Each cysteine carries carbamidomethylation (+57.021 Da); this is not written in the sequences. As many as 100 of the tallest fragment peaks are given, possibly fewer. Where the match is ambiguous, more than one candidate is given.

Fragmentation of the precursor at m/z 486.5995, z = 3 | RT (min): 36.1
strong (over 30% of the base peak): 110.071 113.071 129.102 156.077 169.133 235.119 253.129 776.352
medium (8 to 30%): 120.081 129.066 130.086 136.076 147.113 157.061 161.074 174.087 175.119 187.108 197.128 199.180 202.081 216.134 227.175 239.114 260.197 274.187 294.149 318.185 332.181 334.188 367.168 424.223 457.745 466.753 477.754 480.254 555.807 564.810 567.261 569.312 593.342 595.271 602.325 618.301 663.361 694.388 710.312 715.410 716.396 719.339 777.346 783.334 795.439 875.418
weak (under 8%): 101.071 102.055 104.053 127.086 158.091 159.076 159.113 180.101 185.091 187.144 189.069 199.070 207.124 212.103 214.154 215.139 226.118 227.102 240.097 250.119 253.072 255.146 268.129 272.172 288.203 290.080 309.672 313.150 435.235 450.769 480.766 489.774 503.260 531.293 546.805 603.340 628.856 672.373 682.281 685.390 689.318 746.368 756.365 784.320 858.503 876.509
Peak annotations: y1 +H = 156.077; y2 +P = 253.129; y3 +N = 367.168; y4 +L = 480.254; y5 +I = 593.342; y6 +T = 694.388; y7 +T = 795.439; y8(2+) +H = 466.753; y10(2+) +PV = 564.810; y11(2+) +K = 628.856; y12(2+) +S = 672.373; b2 +NS = 202.081; b6 = 663.361; b6(2+) = 332.181; b9(2+) +TTI = 489.774; b11(2+) +LN = 603.340; y2-H2O = 235.119; y8-H2O(2+) = 457.745; y10-H2O(2+) = 555.807; b3-NH3 = 313.150; b8-H2O(2+) = 424.223; b9-H2O(2+) = 480.766; a2 = 174.087; int(PVH) = 334.188; int(PVHT) = 435.235; H immonium = 110.071
Possible peptides:
  NSKPVHTTILNPH	0.99
Mods: none
Formula: C64H104N20O19
Theoretical neutral mass: 1456.7787 Da
Precursor error: -1.4 ppm
Bonds covered: 11 of 12
Protein match: Calcium/calmodulin-dependent protein kinase type II subunit alpha (Camk2a, P11798)
Protein positions: 406-418
Precursor neutral mass: 1456.777 Da
Termini: one end was not made by the enzyme
Order not fixed by the main ion series: P4-V5

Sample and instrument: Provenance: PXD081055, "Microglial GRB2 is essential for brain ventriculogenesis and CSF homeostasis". The specimen is from Mus musculus. Sample conditions: material: whole brain; genotype: wild type (Grb2 fl/fl control). For digestion, trypsin was used. Data were collected with HCD fragmentation on Q Exactive Plus.